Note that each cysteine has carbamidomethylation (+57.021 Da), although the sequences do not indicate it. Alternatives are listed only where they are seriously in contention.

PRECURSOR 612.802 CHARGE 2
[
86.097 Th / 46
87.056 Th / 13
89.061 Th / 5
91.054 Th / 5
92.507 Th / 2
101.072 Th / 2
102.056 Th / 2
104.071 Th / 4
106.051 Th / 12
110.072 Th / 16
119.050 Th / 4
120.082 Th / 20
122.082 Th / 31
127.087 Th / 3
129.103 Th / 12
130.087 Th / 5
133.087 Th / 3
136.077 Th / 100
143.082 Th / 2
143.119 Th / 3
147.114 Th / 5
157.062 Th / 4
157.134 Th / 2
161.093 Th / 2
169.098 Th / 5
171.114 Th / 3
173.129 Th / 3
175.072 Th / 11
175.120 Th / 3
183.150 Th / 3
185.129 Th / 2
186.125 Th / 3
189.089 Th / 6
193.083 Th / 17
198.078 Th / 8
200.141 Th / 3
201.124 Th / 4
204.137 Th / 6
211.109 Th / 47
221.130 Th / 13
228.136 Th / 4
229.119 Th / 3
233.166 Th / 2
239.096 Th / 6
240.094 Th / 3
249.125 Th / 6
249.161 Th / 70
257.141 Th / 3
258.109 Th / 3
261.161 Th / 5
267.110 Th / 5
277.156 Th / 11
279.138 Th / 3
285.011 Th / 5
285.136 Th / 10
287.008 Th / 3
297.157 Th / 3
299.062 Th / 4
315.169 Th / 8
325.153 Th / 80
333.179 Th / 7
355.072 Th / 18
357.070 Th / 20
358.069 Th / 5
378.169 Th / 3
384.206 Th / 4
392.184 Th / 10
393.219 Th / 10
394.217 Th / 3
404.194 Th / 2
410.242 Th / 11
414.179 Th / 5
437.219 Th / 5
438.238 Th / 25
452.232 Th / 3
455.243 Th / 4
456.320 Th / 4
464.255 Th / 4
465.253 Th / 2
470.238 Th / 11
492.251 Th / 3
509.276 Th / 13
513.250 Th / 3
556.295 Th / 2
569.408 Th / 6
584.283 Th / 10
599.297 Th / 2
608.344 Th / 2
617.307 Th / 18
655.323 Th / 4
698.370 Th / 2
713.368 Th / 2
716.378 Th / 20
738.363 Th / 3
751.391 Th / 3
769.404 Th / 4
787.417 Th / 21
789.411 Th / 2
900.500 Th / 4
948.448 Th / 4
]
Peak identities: y1 +S = 106.051 | y2 +S = 193.083 | y6^2+ = 325.153 | y9 +DLA = 948.448 | b2 +YL = 277.156 | b3 +D = 392.184 | b6 +LAH = 713.368 | y2-18 = 175.072 | a2 = 249.161 | int(LA-28) = 157.134 | int(TS-28) = 161.093 | int(LA) = 185.129 | int(TS) = 189.089 | int(LD-28) = 201.124 | int(LD) = 229.119 | int(HF-28) = 257.141 | int(HF) = 285.136 | int(DLAH) = 437.219 | L/I immonium = 86.097 | H immonium = 110.072 | F immonium = 120.082 | Y immonium = 136.077
Leading candidate: YLDLAHFATSS [0.90]
PTMs: none
Share of listed intensity explained: 45%
Bonds covered: 6 of 10
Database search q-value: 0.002
Protein match: Secreted cystatin, putative (8053082, B7PKZ0)
Specificity: one end was not made by the enzyme
Stretches of unproven order: Y1-L2, L4-A5, F7-T9

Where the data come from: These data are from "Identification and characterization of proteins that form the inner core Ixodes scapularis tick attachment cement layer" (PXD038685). Species in the dataset: Ixodes scapularis and Oryctolagus cuniculus. The peptides come from proteins digested with trypsin. Instrument = Q Exactive HF.